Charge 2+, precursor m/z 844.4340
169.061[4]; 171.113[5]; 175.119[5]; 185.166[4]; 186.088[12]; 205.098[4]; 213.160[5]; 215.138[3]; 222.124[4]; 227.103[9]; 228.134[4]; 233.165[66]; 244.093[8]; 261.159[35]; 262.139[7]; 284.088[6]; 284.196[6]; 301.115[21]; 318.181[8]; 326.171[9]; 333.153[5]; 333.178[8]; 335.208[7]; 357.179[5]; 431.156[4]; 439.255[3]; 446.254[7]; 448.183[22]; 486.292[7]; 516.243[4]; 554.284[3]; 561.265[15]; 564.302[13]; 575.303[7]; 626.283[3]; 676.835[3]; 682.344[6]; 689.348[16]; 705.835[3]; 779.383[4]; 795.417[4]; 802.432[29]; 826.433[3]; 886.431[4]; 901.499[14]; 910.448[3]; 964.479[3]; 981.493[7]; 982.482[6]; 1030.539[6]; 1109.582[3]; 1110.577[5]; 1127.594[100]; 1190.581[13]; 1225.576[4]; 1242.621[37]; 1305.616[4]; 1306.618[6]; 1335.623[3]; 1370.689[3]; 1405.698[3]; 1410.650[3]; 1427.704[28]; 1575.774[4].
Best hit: IFGQDPEVLNELADK (secure)
Modified residues: none
Chemical formula: C75H118N18O26
Calculated mass: 1686.8465 Da
Matched intensity: 76%
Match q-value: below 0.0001
Protein: Cation efflux system (AcrB/AcrD/AcrF family) (acrD3, O66770)
Position in protein: 670-684
Order taken from the database: I1-F2, Q4-D5, E11-L12, D14-K15
Peak identities: 185.166 (VL-CO internal), 186.088 (GQ internal), 205.098 (FG internal), 213.160 (VL internal), 227.103 (PE internal), 228.134 (LN internal), 233.165 (a2), 244.093 (QD internal), 261.159 (b2), 262.139 (y2), 301.115 (GQD internal), 318.181 (b3), 326.171 (PEV internal), 333.178 (y3), 357.179 (LNE internal), 439.255 (PEVL internal), 448.183 (FGQD internal), 561.265 (b5), 564.302 (y10++), 575.303 (y5), 676.835 (y12-H2O++), 682.344 (PEVLNE internal), 689.348 (y6), 705.835 (y13-NH3++), 779.383 (y14-NH3++), 802.432 (y7), 886.431 (b8), 901.499 (y8), 981.493 (b9-H2O), 982.482 (b9-NH3), 1030.539 (y9), 1109.582 (y10-H2O), 1110.577 (y10-NH3), 1127.594 (y10), 1225.576 (b11-NH3), 1370.689 (y12), 1427.704 (y13)

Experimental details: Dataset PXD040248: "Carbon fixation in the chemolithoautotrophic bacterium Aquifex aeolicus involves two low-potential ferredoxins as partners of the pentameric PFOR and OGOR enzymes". Sample source (organism): Aquifex aeolicus. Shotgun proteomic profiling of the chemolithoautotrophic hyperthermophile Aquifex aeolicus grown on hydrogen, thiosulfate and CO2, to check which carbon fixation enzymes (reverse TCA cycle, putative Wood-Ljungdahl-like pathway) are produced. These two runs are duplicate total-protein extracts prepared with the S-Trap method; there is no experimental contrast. Sample details: strain: VF5; material: cells; medium: SME mineral medium with thiosulfate under H2/CO2; time: late exponential phase; extract: total protein extract (5% SDS), S-Trap digestion. The protease here was trypsin. How were the spectra acquired? On Q Exactive, using HCD.